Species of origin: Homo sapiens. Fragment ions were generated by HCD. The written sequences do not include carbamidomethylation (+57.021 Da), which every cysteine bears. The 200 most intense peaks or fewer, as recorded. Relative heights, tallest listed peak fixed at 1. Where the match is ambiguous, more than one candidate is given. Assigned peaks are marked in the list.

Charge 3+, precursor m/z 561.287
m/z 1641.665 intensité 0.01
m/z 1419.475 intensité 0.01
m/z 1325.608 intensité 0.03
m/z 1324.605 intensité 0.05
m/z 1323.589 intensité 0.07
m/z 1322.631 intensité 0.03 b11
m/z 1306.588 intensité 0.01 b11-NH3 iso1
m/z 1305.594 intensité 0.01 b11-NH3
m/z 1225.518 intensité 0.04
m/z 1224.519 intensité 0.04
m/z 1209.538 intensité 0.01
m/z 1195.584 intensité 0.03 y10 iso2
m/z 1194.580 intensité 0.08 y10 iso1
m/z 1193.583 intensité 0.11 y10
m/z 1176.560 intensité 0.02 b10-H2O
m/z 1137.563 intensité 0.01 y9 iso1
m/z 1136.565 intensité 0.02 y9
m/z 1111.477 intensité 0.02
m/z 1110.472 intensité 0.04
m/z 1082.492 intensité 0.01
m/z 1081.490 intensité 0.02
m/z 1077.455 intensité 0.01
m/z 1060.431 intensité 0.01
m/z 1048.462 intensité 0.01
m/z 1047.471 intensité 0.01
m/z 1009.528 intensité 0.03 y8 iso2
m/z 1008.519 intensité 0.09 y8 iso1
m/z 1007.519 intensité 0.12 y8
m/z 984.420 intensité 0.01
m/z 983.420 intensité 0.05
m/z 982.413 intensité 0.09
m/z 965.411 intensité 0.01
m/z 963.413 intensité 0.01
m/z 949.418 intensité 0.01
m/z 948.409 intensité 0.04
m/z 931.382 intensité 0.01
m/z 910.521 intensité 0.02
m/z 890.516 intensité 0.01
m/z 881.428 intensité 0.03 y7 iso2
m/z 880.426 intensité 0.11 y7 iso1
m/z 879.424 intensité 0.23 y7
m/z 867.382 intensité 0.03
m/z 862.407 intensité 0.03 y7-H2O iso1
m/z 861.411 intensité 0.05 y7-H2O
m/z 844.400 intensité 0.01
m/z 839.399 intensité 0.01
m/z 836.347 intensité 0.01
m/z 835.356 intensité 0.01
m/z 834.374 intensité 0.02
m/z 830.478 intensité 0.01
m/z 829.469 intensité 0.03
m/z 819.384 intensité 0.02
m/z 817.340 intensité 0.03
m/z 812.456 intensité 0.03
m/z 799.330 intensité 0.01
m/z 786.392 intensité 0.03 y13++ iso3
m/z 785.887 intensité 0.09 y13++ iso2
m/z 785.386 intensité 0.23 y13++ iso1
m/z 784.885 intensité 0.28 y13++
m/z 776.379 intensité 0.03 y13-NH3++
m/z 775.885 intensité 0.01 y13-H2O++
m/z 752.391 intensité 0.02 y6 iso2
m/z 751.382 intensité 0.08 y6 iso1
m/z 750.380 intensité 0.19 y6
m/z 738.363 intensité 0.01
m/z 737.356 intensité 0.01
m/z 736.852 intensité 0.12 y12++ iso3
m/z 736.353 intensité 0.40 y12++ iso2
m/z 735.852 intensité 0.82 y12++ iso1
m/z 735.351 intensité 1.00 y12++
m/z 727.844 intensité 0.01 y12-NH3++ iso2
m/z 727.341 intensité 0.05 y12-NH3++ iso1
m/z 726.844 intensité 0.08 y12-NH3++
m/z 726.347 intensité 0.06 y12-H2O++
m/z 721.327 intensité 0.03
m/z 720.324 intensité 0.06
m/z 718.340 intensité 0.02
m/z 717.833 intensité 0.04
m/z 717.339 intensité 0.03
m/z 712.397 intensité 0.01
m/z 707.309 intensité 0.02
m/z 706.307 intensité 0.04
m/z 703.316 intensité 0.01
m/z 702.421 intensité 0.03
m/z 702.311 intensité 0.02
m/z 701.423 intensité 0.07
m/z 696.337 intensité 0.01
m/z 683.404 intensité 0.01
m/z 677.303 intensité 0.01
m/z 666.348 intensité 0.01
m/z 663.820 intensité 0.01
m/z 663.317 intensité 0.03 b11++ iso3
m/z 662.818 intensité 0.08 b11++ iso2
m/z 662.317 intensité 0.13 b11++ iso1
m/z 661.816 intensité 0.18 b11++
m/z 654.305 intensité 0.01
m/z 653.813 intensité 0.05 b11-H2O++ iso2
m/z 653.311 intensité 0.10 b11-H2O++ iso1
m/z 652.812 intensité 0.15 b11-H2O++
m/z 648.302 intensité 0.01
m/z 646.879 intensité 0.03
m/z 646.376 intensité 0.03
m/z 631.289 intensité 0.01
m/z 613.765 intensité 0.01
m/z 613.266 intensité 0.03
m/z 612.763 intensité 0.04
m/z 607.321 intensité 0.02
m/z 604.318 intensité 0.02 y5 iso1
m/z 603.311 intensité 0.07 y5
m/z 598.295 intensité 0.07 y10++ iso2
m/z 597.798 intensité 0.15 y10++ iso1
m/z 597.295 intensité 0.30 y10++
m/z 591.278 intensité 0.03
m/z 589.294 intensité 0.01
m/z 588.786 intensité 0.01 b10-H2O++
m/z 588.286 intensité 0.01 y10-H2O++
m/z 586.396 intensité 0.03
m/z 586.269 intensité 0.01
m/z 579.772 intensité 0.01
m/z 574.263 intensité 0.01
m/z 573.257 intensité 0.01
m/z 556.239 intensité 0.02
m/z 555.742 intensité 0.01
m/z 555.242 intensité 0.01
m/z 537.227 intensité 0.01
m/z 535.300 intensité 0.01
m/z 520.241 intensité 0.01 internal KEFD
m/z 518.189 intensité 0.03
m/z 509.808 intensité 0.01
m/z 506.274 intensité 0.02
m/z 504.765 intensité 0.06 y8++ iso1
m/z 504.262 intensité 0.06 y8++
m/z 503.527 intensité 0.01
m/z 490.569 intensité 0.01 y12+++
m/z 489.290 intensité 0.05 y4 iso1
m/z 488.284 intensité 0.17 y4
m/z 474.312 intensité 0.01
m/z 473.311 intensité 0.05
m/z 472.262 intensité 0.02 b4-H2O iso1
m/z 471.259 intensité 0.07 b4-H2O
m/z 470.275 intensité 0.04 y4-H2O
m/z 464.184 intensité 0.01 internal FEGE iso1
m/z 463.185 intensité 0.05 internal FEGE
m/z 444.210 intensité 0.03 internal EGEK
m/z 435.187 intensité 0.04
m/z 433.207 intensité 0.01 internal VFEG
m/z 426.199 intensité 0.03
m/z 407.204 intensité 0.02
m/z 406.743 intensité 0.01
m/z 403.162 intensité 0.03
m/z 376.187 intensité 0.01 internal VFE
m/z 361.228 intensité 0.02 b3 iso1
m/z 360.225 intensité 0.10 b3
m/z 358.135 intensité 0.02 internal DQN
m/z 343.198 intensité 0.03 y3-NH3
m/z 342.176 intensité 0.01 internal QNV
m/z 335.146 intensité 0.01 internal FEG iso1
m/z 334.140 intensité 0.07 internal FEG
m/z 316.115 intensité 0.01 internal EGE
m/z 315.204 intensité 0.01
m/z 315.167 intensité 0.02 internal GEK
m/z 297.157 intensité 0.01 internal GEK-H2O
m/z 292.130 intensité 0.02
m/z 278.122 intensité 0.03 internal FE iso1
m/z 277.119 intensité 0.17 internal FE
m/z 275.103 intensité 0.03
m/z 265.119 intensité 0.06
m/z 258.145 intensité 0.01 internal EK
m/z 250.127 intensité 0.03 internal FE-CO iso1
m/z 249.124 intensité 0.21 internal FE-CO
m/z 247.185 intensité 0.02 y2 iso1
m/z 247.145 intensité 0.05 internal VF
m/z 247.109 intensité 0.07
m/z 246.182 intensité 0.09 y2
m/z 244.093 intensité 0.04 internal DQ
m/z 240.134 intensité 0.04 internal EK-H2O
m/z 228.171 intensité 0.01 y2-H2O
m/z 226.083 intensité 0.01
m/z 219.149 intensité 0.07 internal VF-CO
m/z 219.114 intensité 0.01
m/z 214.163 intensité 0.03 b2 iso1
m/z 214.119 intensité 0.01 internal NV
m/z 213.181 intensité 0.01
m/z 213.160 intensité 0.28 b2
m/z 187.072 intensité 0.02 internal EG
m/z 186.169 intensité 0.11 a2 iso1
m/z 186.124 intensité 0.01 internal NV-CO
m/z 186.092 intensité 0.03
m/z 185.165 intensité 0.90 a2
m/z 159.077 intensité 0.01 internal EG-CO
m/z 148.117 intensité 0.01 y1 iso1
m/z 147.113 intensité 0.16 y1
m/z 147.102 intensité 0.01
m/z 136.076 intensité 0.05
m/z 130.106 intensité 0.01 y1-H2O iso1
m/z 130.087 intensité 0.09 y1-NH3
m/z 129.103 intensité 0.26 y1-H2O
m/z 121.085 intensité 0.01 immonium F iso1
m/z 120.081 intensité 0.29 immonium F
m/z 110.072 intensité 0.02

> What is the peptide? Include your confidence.
IVFEGEKEFDQNVK - confident, 99%